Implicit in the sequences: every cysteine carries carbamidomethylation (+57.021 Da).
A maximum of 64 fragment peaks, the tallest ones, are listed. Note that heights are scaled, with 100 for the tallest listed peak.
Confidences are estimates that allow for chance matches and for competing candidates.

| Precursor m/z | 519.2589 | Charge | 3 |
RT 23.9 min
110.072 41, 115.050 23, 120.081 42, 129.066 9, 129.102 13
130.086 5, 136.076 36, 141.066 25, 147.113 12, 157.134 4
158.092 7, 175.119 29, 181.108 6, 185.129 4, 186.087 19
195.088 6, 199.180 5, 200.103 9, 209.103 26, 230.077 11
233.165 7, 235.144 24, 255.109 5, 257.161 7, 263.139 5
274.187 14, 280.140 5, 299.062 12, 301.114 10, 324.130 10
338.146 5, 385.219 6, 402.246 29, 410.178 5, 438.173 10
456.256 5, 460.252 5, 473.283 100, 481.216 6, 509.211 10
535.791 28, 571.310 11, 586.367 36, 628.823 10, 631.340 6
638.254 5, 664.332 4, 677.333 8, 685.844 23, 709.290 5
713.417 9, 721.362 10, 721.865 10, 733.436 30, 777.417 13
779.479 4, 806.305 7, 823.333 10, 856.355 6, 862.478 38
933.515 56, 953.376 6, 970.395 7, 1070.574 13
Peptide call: GGANDAHAEFLAQVR
Conf.: confident, 99%
PTMs: none | Calculated monoisotopic mass: 1554.7539 Da | Error: +0.6 ppm | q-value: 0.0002 | Neutral mass: 1554.755 Da | Residues the ladder does not order: none
Peak labels:
110.072 41 imm(H), 115.050 23 b2, 120.081 42 imm(F), 129.066 9 internal-GA, 129.102 13 ?
130.086 5 ?, 136.076 36 ?, 141.066 25 ?, 147.113 12 ?, 157.134 4 internal-LA-28
158.092 7 a3, 175.119 29 y1, 181.108 6 internal-AH-28, 185.129 4 internal-LA, 186.087 19 b3
195.088 6 ?, 199.180 5 ?, 200.103 9 internal-AQ, 209.103 26 internal-AH, 230.077 11 internal-ND
233.165 7 ?, 235.144 24 ?, 255.109 5 ?, 257.161 7 y2-17, 263.139 5 ?
274.187 14 y2, 280.140 5 internal-AHA, 299.062 12 ?, 301.114 10 internal-AND, 324.130 10 internal-DAH
338.146 5 internal-HAE, 385.219 6 y3-17, 402.246 29 y3, 410.178 5 ?, 438.173 10 internal-NDAH
456.256 5 y4-17, 460.252 5 internal-FLAQ, 473.283 100 y4, 481.216 6 ?, 509.211 10 ?
535.791 28 y9^2, 571.310 11 y10^2, 586.367 36 y5, 628.823 10 y11^2, 631.340 6 ?
638.254 5 ?, 664.332 4 ?, 677.333 8 y12-17^2, 685.844 23 y12^2, 709.290 5 ?
713.417 9 ?, 721.362 10 y13^2, 721.865 10 y13^2 iso1, 733.436 30 y6, 777.417 13 ?
779.479 4 ?, 806.305 7 b9-17, 823.333 10 b9, 856.355 6 ?, 862.478 38 y7
933.515 56 y8, 953.376 6 b10-17, 970.395 7 b10, 1070.574 13 y9

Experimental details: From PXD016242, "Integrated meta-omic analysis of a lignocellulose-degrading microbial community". Sample conditions: organism: SEM1b microbial consortium (Ruminiclostridium thermocellum, Coprothermobacter proteolyticus, Methanothermobacter thermautotrophicus and others); material: cells from culture; medium: spruce cellulose medium; time: 23 h. Digested with trypsin. The fragmentation method was HCD, and the measurements were made on Q Exactive.